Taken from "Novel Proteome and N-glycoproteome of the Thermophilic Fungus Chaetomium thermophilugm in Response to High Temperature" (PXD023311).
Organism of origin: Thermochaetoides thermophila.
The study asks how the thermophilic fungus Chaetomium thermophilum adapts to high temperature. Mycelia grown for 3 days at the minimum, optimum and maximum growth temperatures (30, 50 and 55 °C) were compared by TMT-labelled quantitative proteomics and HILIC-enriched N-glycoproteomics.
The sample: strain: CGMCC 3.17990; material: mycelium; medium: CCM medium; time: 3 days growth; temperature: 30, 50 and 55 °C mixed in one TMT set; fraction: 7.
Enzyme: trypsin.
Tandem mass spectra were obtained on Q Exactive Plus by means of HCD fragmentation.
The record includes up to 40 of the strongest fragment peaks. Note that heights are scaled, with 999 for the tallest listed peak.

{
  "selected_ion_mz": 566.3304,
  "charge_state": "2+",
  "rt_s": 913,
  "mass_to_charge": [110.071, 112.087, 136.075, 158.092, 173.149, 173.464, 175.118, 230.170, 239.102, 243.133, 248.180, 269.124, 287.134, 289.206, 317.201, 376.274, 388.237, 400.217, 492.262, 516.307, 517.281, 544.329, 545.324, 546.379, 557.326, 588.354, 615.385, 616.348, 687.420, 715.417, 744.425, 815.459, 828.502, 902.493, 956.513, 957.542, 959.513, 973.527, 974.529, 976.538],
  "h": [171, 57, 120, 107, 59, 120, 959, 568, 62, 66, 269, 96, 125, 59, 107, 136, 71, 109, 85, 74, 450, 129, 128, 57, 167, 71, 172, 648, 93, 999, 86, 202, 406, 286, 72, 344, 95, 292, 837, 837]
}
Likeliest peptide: [+229.1629]-SAEVVLER
ID confidence: 0.99
Modified residues: a TMT 6/10/11-plex tag on the N-terminus; Molecular formula: C46[13C]4H87N12[15N]O16; Monoisotopic mass: 1130.6498 Da; Precursor mass error: -3.2 ppm; Protein's organism: Chaetomium thermophilum; Observed mass: 1130.646 Da; Order not shown by the fragments: none
What each peak is: y1 at 175.118 | y4 at 516.307 | y5 at 615.385 | y6 at 744.425 | y7 at 815.459 | b1 at 317.201 | b2 at 388.237 | b3 at 517.281 | b4 at 616.348 | b5 at 715.417 | b6 at 828.502 | b7 at 957.542 | y1-NH3 at 158.092 | y2-NH3 at 287.134 | y3-NH3 at 400.217 | a1 at 289.206 | a4 at 588.354 | a5 at 687.420 | precursor-H2O 2+ at 557.326 | internal-LE at 243.133 | imm(R-NH3) at 112.087 | whole tag at 230.170